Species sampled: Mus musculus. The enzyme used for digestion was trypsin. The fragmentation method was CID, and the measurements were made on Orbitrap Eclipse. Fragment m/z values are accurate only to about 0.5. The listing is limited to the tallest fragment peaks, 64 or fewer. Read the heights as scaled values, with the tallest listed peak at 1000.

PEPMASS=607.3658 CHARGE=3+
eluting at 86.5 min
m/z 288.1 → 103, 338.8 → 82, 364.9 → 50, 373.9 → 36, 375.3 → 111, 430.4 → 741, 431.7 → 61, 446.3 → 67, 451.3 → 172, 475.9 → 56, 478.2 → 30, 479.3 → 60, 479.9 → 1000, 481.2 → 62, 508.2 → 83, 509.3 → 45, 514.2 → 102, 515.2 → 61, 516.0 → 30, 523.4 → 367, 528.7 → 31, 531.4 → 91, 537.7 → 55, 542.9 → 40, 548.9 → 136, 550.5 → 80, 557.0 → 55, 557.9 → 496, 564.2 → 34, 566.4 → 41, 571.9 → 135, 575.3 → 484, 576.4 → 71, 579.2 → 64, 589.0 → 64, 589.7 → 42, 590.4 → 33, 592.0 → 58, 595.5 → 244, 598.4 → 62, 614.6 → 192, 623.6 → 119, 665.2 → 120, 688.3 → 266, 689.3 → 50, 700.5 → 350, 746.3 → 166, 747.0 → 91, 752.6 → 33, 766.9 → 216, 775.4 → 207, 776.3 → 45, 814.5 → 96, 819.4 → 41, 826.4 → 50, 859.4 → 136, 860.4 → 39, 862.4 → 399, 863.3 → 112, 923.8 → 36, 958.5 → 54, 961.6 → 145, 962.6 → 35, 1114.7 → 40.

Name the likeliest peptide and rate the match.
(tmtpro)-LISQIVSSIT(fo)ASLR, probability 0.85

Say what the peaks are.
b(6)++ at 479.9 | b(5)++ at 430.4 | b(8)-H2O++ at 557.9 | y(5)+ at 575.3 | y(8)+ at 862.4 | b(7)++ at 523.4 | y(6)+ at 688.3 | b(12)++ at 766.9 | y(7)+ at 775.4 | b(9)-H2O++ at 614.6 | b(4)+ at 746.3 | y(9)+ at 961.6 | b(5)+ at 859.4 | b(9)++ at 623.6 | y(8)+ isotope at 863.3 | y(3)+ at 375.3 | y(2)+ at 288.1 | b(7)-H2O++ or b(2)-NH3+ at 514.2 | b(13)-H2O++ at 814.5 | b(2)+ at 531.4 | y(5)+ isotope at 576.4 | y(4)+ at 446.3 | y(9)++ at 481.2 | y(8)++ at 431.7 | y(10)++ at 537.7 | b(6)+ at 958.5 | y(6)+ isotope at 689.3 | y(7)+ isotope at 776.3 | b(5)+ isotope at 860.4 | y(9)+ isotope at 962.6 | a(3)+ at 590.4

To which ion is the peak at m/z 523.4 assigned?
It is b(7)++ at m/z 523.4: the first 7 residues (LISQIVS), charge 2+.

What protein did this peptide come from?
Tubulin alpha-1B chain (Tuba1b, P05213), residues 230 to 243 (shared; other genes: 4).

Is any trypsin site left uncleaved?
There are none.

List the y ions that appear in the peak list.
y2, y3, y4, y5, y6, y7, y8, y9 and y10.